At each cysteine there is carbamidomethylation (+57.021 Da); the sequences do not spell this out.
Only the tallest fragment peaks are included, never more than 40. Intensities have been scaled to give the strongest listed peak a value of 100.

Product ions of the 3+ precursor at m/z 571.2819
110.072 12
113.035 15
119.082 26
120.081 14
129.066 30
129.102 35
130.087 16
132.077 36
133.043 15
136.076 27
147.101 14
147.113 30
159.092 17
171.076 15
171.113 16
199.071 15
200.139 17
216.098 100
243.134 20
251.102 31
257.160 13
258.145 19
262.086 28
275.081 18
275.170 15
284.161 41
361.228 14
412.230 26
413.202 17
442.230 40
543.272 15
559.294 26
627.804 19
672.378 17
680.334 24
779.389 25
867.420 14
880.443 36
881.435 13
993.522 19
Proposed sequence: TNLETCITVHMHQK
Assignment confidence: 99%
Molecular formula: C71H118N22O23S2; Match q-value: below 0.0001; Source protein: Dynein gamma chain, flagellar outer arm (ODA2, Q39575); Species: Chlamydomonas reinhardtii; Residues whose order the peaks leave open: T1-N2, L3-E4, T5-C6
Annotation:
110.072 12 imm(H)
113.035 15 ?
119.082 26 ?
120.081 14 ?
129.066 30 ?
129.102 35 y1-H2O
130.087 16 y1-NH3
132.077 36 ?
133.043 15 imm(C(cam))
136.076 27 ?
147.101 14 ?
147.113 30 y1
159.092 17 ?
171.076 15 ?
171.113 16 ?
199.071 15 b2-NH3
200.139 17 ?
216.098 100 b2
243.134 20 ?
251.102 31 ?
257.160 13 y2-H2O
258.145 19 y2-NH3
262.086 28 ?
275.081 18 ?
275.170 15 y2
284.161 41 ?
361.228 14 ?
412.230 26 y3
413.202 17 ?
442.230 40 ?
543.272 15 y4
559.294 26 ?
627.804 19 y10^2
672.378 17 ?
680.334 24 y5
779.389 25 y6
867.420 14 ?
880.443 36 y7
881.435 13 ?
993.522 19 y8

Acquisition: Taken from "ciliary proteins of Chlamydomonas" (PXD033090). Source species: Chlamydomonas reinhardtii. Sample details: strain: 21gr (CC-1690, mt+); genotype: wild type; material: cilia. The sample was digested using trypsin. How were the spectra acquired? On Q Exactive HF, using HCD.